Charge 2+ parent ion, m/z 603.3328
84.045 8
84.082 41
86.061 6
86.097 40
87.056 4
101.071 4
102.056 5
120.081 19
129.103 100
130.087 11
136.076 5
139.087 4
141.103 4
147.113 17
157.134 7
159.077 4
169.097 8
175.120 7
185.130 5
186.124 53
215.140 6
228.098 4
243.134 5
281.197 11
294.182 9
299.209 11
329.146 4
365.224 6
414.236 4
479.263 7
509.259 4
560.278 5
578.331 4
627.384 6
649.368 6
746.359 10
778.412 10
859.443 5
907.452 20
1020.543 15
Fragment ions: 84.045 = Imm-E-H2O; 84.082 = Imm-K-NH3; 86.097 = Imm-L/I; 87.056 = Imm-N; 102.056 = Imm-E; 120.081 = Imm-F; 129.103 = y1-H2O; 130.087 = y1-NH3; 147.113 = y1; 169.097 = b2-NH3; 186.124 = b2; 215.140 = int(IE-CO); 243.134 = int(IE); 281.197 = b3-H2O; 294.182 = y2; 299.209 = b3; 365.224 = y3; 479.263 = y4; 578.331 = y5; 649.368 = y6; 778.412 = y7; 907.452 = y8; 1020.543 = y9
Likeliest peptide: GKIEEAVNAFK - 99%
Error: +4.9 ppm
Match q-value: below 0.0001
Protein match: Aspartyl/asparaginyl beta-hydroxylase (ASPH, Q12797)
Observed mass: 1204.651 Da
Order taken from the database: G1-K2

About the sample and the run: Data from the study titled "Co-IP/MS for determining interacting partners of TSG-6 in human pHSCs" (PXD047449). organism=Homo sapiens. Conditions of this sample: material: primary hepatic stellate cells; treatment: recombinant His-tagged TSG-6; time: 2 h; extract: anti-His tag co-immunoprecipitation. The protein sample was treated with trypsin for digestion. Acquisition details: instrument Orbitrap Fusion, fragmentation HCD.